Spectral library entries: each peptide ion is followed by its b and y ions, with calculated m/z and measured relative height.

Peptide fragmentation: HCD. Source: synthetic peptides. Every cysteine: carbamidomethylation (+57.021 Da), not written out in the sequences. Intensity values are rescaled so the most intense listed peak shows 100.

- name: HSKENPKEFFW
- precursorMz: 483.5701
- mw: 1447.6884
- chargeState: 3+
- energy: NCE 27
[205.097,56] = y1
[225.098,6] = b2
[352.166,6] = y2
[411.217,5] = b7^2+
[475.738,11] = b8^2+
[484.237,25] = y7^2+
[549.272,38] = b9^2+
[596.279,8] = b5
[622.807,100] = b10^2+
[656.322,4] = y10^2+
[821.426,2] = b7
[853.424,2] = y6
[950.469,3] = b8

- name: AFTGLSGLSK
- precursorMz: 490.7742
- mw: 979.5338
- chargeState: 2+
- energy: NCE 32
[147.113,7] = y1
[219.113,37] = b2
[234.145,20] = y2
[302.687,1] = y6^2+
[320.160,4] = b3
[347.229,4] = y3
[381.721,2] = y8^2+
[404.250,15] = y4
[455.256,1] = y9^2+
[491.282,40] = y5
[604.366,17] = y6
[661.388,55] = y7
[762.436,100] = y8
[909.504,3] = y9

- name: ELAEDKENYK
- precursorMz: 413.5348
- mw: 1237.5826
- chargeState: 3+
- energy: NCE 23
[147.113,5] = y1
[243.134,1] = b2
[310.176,2] = y2
[341.182,3] = y5^2+
[398.695,29] = y6^2+
[424.219,3] = y3
[463.217,24] = y7^2+
[498.735,100] = y8^2+
[553.262,3] = y4
[555.277,5] = y9^2+
[681.357,1] = y5
[796.384,5] = y6
[925.426,1] = y7

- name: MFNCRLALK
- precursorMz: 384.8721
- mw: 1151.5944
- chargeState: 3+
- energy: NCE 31
[147.113,92] = y1
[260.197,23] = y2
[279.116,3] = b2
[331.234,8] = y3
[380.729,7] = y6^2+
[437.750,52] = y7^2+
[444.318,2] = y4
[511.284,100] = y8^2+
[600.419,3] = y5
[760.450,18] = y6
[874.493,16] = y7

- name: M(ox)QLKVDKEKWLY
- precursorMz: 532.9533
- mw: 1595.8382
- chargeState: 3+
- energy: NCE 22
[182.081,78] = y1
[276.101,13] = b2
[295.165,10] = y2
[366.191,6] = b6^2+
[369.695,1] = y5^2+
[389.185,5] = b3
[430.239,14] = b7^2+
[433.742,22] = y6^2+
[481.245,2] = y3
[491.256,12] = y7^2+
[494.760,6] = b8^2+
[517.280,3] = b4
[540.790,5] = y8^2+
[558.808,11] = b9^2+
[604.837,11] = y9^2+
[609.340,5] = y4
[616.349,3] = b5
[651.847,15] = b10^2+
[661.379,33] = y10^2+
[708.389,100] = b11^2+
[725.409,7] = y11^2+
[731.376,11] = b6
[738.382,9] = y5
[859.471,1] = b7
[866.477,4] = y6
[981.504,1] = y7

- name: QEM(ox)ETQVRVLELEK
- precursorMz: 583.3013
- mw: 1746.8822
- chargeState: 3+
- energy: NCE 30
[147.113,65] = y1
[258.108,10] = b2
[276.155,17] = y2
[389.239,23] = y3
[443.771,18] = y7^2+
[493.306,28] = y8^2+
[518.282,13] = y4
[557.335,43] = y9^2+
[607.859,96] = y10^2+
[631.366,4] = y5
[672.380,100] = y11^2+
[730.435,4] = y6
[736.874,4] = b12^2+
[745.898,59] = y12^2+
[801.396,13] = b13^2+

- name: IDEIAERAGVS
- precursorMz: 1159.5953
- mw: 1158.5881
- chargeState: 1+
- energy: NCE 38
[229.118,50] = b2
[358.161,100] = b3
[471.245,14] = b4
[489.278,26] = y5
[542.282,7] = b5
[618.321,4] = y6
[671.325,3] = b6
[689.358,4] = y7
[802.442,19] = y8
[827.426,13] = b7
[898.463,3] = b8
[931.484,58] = y9
[955.484,8] = b9
[1046.511,2] = y10
[1054.553,6] = b10

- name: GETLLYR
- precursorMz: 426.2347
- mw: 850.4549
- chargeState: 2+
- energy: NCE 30
[175.119,19] = y1
[187.071,40] = b2
[282.679,5] = y4^2+
[288.119,16] = b3
[333.203,3] = y5^2+
[338.182,38] = y2
[401.203,2] = b4
[451.266,100] = y3
[564.350,46] = y4
[665.398,83] = y5

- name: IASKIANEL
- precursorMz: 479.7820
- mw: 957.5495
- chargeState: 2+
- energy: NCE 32
[132.102,100] = y1
[185.128,81] = b2
[261.145,12] = y2
[375.187,15] = y3
[400.255,52] = b4
[423.240,27] = y8^2+
[559.309,11] = y5
[584.377,16] = b6
[687.404,18] = y6
[698.420,30] = b7
[774.436,90] = y7
[827.462,43] = b8
[845.473,82] = y8

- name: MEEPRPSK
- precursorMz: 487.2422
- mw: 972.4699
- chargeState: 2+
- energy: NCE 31
[147.113,4] = y1
[234.145,1] = y2
[261.090,54] = b2
[292.679,4] = y5^2+
[331.198,5] = y3
[357.201,5] = y6^2+
[390.133,9] = b3
[421.722,5] = y7^2+
[584.352,100] = y5
[643.287,5] = b5
[713.394,52] = y6
[827.372,3] = b7
[842.437,44] = y7

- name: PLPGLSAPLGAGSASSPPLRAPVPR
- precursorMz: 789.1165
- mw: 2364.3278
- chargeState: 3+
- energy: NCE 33
[175.119,3] = y1
[211.144,10] = b2
[272.172,3] = y2
[308.197,1] = b3
[365.218,3] = b4
[468.293,2] = y4
[478.302,2] = b5
[501.814,3] = y9^2+
[539.330,3] = y5
[545.330,1] = y10^2+
[565.334,1] = b6
[588.846,1] = y11^2+
[624.365,2] = y12^2+
[636.372,2] = b7
[667.881,1] = y13^2+
[696.391,6] = y14^2+
[731.910,4] = y15^2+
[760.421,17] = y16^2+
[816.963,7] = y17^2+
[846.508,1] = b9
[865.489,100] = y18^2+
[901.008,22] = y19^2+
[905.568,1] = y8
[944.524,32] = y20^2+
[1001.066,4] = y21^2+
[1002.621,2] = y9
[1029.576,11] = y22^2+
[1078.103,29] = y23^2+
[1089.653,1] = y10
[1134.645,1] = y24^2+
[1176.685,1] = y11
[1391.775,1] = y14